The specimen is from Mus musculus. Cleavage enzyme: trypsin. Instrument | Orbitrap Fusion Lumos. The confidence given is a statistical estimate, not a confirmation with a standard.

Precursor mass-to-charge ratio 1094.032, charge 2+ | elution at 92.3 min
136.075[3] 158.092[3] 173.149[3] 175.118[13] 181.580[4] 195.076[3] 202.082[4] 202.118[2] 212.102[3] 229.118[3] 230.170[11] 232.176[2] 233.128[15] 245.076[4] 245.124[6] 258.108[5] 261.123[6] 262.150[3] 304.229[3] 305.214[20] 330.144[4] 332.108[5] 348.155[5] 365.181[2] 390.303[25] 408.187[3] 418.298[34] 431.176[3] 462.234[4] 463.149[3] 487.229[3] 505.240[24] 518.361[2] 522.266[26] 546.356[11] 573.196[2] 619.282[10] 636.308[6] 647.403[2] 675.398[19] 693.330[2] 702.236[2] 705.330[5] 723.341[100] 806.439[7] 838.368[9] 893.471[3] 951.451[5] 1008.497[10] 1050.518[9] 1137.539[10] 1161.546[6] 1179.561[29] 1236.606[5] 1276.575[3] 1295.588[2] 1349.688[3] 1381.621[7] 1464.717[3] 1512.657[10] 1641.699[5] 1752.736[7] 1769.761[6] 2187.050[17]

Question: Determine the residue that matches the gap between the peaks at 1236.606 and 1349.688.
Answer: Measured gap 113.082 versus residue mass 113.084: a match to leucine or isoleucine (L/I).

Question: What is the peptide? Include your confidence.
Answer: [+304.2071]-IQEMSDEVLDSNPYSR (prob. 0.99)

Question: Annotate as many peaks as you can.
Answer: 136.075: imm. Y, 158.092: y1-NH3, 175.118: y1, 202.082: internal-SN, 212.102: internal-NP, 229.118: internal-EV, 233.128: internal-PY-CO, 245.076: internal-DE, 245.124: y2-NH3, 258.108: internal-QE, 261.123: internal-PY, 262.150: y2, 305.214: intact tag, 330.144: internal-PYS-H2O, 332.108: internal-SDE, 348.155: internal-PYS, 390.303: a1, 408.187: y3-NH3, 418.298: b1, 431.176: internal-SDEV, 463.149: internal-EMSD, 505.240: y4-NH3, 518.361: a2, 522.266: y4, 546.356: b2, 619.282: y5-NH3, 636.308: y5, 647.403: a3, 675.398: b3, 705.330: y6-H2O, 723.341: y6, 806.439: b4, 838.368: y7, 893.471: b5, 951.451: y8, 1008.497: b6, 1050.518: y9, 1137.539: b7, 1161.546: y10-H2O, 1179.561: y10, 1236.606: b8, 1276.575: y11-H2O, 1349.688: b9, 1381.621: y12, 1464.717: b10, 1512.657: y13, 1641.699: y14, 1752.736: y15-NH3, 1769.761: y15, 2187.050: precursor

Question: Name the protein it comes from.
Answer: Ubiquitin-like modifier-activating enzyme 5 (Uba5, Q8VE47), residues 38 to 53.

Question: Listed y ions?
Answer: y1, y2, y4, y5, y6, y7, y8, y9, y10, y12, y13, y14 and y15.

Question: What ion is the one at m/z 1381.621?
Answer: m/z 1381.621: y12, the last 12 residues (SDEVLDSNPYSR), charge 1+.

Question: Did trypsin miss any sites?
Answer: There are none.